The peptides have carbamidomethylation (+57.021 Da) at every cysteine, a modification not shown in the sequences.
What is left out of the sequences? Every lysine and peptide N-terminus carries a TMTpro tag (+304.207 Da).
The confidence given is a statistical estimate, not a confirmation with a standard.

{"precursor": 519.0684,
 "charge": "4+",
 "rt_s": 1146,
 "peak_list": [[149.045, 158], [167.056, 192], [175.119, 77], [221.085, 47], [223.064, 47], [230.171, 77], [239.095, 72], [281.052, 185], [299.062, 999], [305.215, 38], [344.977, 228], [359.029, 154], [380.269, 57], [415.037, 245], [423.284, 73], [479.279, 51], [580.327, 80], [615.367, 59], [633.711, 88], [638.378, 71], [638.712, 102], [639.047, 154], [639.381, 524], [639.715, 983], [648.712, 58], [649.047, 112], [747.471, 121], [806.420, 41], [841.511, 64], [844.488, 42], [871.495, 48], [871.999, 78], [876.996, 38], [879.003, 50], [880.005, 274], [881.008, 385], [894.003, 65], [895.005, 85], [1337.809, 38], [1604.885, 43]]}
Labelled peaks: 175.119 [y1] | 305.215 [intact tag] | 380.269 [y4 3+] | 423.284 [y5 3+] | 479.279 [b2] | 580.327 [b3] | 747.471 [y7 2+] | 806.420 [b5] | 841.511 [y9 2+]
Leading candidate: SSTPEEVKKR (90%)
Elemental formula: C72[13C]21H160N18[15N]6O27
Precursor mass error: +1.6 ppm
Share of listed intensity explained: 10%
Cleavages seen: 6 of 9
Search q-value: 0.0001
Protein: Cofilin-1 (Cfl1, P18760)
Stretches of unproven order: P4-E5, V7-K9

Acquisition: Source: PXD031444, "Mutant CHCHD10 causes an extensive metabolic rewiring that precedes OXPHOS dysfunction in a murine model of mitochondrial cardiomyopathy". The analysed material came from Mus musculus. Experimental condition: material: heart. The proteins were cleaved with trypsin. Instrument: Orbitrap Fusion Lumos, HCD.